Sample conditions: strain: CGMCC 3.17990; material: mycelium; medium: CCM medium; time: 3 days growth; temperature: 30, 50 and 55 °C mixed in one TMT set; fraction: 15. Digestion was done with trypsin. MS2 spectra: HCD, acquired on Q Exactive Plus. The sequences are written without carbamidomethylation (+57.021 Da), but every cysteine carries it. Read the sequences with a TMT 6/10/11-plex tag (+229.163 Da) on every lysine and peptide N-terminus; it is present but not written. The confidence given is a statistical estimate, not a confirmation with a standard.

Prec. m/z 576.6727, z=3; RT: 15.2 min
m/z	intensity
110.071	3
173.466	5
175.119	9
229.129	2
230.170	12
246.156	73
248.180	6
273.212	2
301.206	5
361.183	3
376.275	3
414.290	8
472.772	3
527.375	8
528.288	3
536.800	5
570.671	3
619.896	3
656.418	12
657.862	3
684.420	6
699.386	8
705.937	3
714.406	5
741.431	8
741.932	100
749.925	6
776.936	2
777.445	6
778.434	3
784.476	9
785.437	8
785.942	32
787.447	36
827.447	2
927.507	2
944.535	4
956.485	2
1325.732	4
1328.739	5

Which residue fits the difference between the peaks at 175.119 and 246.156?
It works out to 71.037, which fits alanine (A) (residue mass 71.037).

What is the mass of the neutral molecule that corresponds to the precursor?
It is 1726.996 Da, since (m/z − 1.00728) × 3 gives that value.

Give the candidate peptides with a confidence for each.
1) ALLEQPKEDAR (0.99)

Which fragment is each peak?
mz,ion
175.119,y1+
229.129,y2-NH3+
230.170,cleaved tag
246.156,y2+
273.212,a1+
301.206,b1+
361.183,y3+
414.290,b2+
472.772,y6++
527.375,b3+
528.288,y7-NH3++
536.800,y7++
570.671,precursor-H2O+++
619.896,b7++
656.418,b4+
657.862,y9++
684.420,b8++
699.386,int. PKED
714.406,y10++
741.932,b9++
777.445,b10++
784.476,b5+
927.507,y6-NH3+
944.535,y6+

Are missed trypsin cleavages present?
1 missed, following K7.

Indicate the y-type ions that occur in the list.
y1, y2, y3, y6, y7, y9 and y10.

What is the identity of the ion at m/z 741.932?
m/z 741.932: b9++, the first 9 residues (ALLEQPKED), charge 2+.

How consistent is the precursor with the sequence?
The mass error is -1.2 ppm, as the calculated m/z is 576.6734.